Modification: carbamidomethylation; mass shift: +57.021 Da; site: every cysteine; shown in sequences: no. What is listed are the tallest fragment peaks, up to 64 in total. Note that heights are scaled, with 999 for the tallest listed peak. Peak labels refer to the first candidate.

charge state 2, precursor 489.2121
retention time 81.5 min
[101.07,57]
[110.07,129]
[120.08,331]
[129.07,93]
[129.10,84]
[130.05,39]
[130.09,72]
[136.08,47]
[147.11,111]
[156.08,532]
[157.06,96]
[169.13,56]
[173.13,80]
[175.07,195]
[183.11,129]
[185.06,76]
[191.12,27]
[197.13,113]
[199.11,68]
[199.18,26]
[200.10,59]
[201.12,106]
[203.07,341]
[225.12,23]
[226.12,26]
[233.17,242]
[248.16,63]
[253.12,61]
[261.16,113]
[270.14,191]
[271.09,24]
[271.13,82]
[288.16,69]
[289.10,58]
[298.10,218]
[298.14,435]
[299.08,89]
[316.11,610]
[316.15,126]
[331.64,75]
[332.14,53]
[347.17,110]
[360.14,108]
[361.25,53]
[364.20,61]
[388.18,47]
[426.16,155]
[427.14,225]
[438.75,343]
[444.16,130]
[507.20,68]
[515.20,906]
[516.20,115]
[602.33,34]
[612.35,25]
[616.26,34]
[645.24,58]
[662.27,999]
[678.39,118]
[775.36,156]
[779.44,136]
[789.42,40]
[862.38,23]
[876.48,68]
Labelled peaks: [(156.08, "y1+"), (316.11, "y2+"), (444.16, "y3+"), (515.20, "y4+"), (662.27, "y5+"), (331.64, "y5++"), (775.36, "y6+"), (388.18, "y6++"), (862.38, "y7+"), (203.07, "b2+"), (316.15, "b3+"), (298.10, "y2-H2O+"), (426.16, "y3-H2O+"), (427.14, "y3-NH3+"), (645.24, "y5-NH3+"), (185.06, "b2-H2O+"), (298.14, "b3-H2O+"), (175.07, "a2+"), (288.16, "a3+"), (173.13, "int(SL-CO)"), (183.11, "int(SL-H2O)"), (200.10, "int(AQ)"), (201.12, "int(SL)"), (233.17, "int(LF-CO)"), (261.16, "int(LF)"), (289.10, "int(QC)"), (347.17, "int(FAQ)"), (360.14, "int(AQC)"), (507.20, "int(FAQC)"), (101.07, "Q immonium"), (110.07, "H immonium"), (120.08, "F immonium")]
Candidate: DSLFAQCH
P(correct): 99%
Not ruled out: nothing close
Modified residues: only the fixed ones | Elemental formula: C41H60N12O14S | Mass error: +2.4 ppm | Cleavages seen: 7 of 7 | Measured neutral mass: 976.410 Da

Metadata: The sample was obtained from Homo sapiens. Experimental condition: material: colorectal tissue, microdissected cells (FFPE); clinical group: normal mucosa. The fragmentation method was HCD.